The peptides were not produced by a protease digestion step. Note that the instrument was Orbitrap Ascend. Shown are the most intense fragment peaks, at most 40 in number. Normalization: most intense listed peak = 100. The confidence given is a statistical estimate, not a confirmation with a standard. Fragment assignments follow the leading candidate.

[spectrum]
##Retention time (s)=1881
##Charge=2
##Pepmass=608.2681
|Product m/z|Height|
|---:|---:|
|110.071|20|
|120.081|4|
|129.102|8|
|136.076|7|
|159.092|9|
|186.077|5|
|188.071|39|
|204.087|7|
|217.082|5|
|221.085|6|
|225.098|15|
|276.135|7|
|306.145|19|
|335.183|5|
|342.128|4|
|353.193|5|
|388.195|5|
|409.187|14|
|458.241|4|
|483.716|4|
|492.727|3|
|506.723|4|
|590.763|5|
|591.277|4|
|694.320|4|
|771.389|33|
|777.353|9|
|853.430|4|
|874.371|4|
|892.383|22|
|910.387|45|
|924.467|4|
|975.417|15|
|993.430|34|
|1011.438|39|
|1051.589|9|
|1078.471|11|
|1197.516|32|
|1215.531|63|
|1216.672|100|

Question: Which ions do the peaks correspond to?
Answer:
* 110.071 = Imm-H
* 159.092 = Imm-W
* 225.098 = b2
* 306.145 = y2
* 335.183 = b3-H2O
* 342.128 = PED internal
* 353.193 = b3
* 694.320 = b6
* 777.353 = b7-H2O
* 892.383 = b8-H2O
* 910.387 = b8
* 993.430 = b9-H2O
* 1011.438 = b9
* 1078.471 = y9
* 1215.531 = precursor

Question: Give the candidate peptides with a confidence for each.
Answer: HSKPEDTDTW (confident)

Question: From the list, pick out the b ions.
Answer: b2, b3, b6, b8 and b9.